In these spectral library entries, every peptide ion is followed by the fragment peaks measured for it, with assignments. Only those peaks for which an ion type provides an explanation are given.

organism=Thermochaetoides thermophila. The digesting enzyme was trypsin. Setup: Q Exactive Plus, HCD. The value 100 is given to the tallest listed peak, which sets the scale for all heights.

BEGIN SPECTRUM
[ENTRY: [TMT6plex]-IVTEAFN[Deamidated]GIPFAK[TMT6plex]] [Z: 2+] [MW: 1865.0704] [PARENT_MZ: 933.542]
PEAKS
120.080   1% (immonium F)
230.169   32% (cleaved tag)
245.128   1% (internal PF)
315.258   13% (a1)
343.253   28% (b1)
376.275   17% (y1)
414.327   3% (a2)
442.321   20% (b2)
447.311   15% (y2)
515.375   1% (a3)
543.369   9% (b3)
594.380   2% (y3)
644.418   4% (a4)
654.403   3% (b4-H2O)
672.412   20% (b4)
691.432   100% (y4)
715.453   2% (a5)
743.449   19% (b5)
804.516   4% (y5)
861.538   29% (y6)
890.516   9% (b6)
924.534   5% (precursor-H2O++)
976.565   8% (y7)
1005.543   28% (b7)
1044.557   1% (b8-H2O)
1062.564   32% (b8)
1123.633   8% (y8)
1147.654   10% (a9)
1157.640   1% (b9-H2O)
1175.648   33% (b9)
1194.667   8% (y9)
1323.712   3% (y10)
1419.769   2% (b11)
1424.757   8% (y11)
1490.810   1% (b12)
1523.826   7% (y12)
END SPECTRUM
ID confidence: confident

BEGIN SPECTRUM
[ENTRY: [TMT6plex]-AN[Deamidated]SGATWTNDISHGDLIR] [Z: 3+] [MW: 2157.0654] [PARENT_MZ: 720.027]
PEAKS
110.071   25% (immonium H)
159.091   70% (immonium W)
175.118   23% (y1)
230.076   5% (internal ND)
230.170   28% (cleaved tag)
260.139   6% (internal TW-CO)
288.133   6% (internal TW)
288.202   9% (y2)
301.206   11% (b1)
331.123   14% (internal TND)
355.700   20% (y6++)
399.216   10% (y7++)
401.286   24% (y3)
416.233   60% (b2)
503.264   8% (b3)
516.312   6% (y4)
560.286   15% (b4)
570.292   5% (y10++)
573.335   39% (y5)
603.328   10% (a5)
631.323   48% (b5)
704.374   11% (a6)
710.393   37% (y6)
732.371   82% (b6)
779.417   7% (y7-H2O)
797.425   100% (y7)
879.398   7% (b15++)
900.438   7% (b7-H2O)
910.508   31% (y8)
918.450   26% (b7)
1001.486   6% (b8-H2O)
1019.496   7% (b8)
1025.535   24% (y9)
1122.559   7% (y10-NH3)
1139.577   40% (y10)
1223.598   6% (y11-NH3)
1240.623   29% (y11)
1248.566   25% (b10)
1426.702   6% (y12)
END SPECTRUM
ID confidence: confident

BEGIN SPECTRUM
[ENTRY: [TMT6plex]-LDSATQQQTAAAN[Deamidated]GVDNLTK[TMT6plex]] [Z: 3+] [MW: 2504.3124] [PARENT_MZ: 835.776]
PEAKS
101.071   9% (immonium Q)
212.102   17% (internal TQ-H2O)
230.113   12% (internal TQ)
230.169   18% (cleaved tag)
244.128   6% (internal TAA)
257.124   18% (internal QQ)
315.165   7% (internal TAAA)
376.274   34% (y1)
458.280   15% (b2)
477.322   66% (y2)
545.313   10% (b3)
581.319   6% (y9++)
590.407   23% (y3)
616.349   54% (b4)
699.387   18% (b5-H2O)
704.449   51% (y4)
717.396   59% (b5)
817.461   15% (a6)
819.476   73% (y5)
827.445   17% (b6-H2O)
845.454   100% (b6)
918.542   20% (y6)
945.517   7% (a7)
973.512   71% (b7)
975.567   44% (y7)
1072.581   12% (y8-H2O)
1073.572   19% (y8-NH3)
1090.591   100% (y8)
1101.571   25% (b8)
1143.620   8% (y9-H2O)
1161.629   66% (y9)
1184.605   6% (b9-H2O)
1202.620   13% (b9)
1232.664   37% (y10)
1255.645   7% (b10-H2O)
1273.654   13% (b10)
1303.698   20% (y11)
1344.688   11% (b11)
1404.746   8% (y12)
END SPECTRUM
ID confidence: confident